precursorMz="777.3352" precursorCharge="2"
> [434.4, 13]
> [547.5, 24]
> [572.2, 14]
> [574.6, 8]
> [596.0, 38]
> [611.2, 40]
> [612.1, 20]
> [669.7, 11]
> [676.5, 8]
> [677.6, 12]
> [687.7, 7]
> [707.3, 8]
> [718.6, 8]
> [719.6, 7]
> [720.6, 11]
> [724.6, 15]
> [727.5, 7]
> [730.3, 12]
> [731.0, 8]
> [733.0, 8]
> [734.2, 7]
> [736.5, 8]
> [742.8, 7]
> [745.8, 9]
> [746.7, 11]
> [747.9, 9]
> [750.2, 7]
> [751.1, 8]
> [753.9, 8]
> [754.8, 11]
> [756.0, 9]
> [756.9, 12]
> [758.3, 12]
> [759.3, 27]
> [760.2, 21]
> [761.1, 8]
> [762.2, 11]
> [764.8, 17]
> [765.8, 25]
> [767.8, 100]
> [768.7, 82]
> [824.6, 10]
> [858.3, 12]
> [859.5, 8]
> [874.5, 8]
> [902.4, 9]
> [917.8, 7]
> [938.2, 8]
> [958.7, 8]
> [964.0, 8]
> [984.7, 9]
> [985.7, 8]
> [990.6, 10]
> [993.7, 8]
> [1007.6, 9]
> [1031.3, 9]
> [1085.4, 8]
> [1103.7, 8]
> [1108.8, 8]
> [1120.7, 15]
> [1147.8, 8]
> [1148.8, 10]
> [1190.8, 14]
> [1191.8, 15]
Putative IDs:
#1 DTDNDDW(diox)IIADTK (probable)
PTMs: dioxidation on W7; Calculated mass: 1552.6529 Da; Error: +1.9 ppm; Intensity explained: 24%; Bonds covered: 7 of 12; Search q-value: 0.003; Taxon: Selaginella moellendorffii; Precursor neutral mass: 1552.656 Da; Order not fixed by the main ion series: D1-T2, D3-N4, W7-I8, D11-K13
Peak identities: 767.8 = p-H2O^2+; 547.5 = y5; 1191.8 = b10; 1120.7 = b9; 434.4 = y4; 669.7 = y11^2+; 990.6 = b8-NH3; 1007.6 = b8; 1108.8 = y9; 676.5 = b6; 993.7 = y8

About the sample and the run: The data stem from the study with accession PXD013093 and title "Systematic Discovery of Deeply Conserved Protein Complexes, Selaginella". Biological source: Selaginella moellendorffii. Sample details: run type: fraction series; material: green tissue; extract: native protein extract, size exclusion chromatography; fraction: SEC fraction 26. Enzyme: trypsin. Which instrument? Orbitrap Fusion Lumos. Low-resolution MS/MS; allow 0.5 m/z on fragment masses.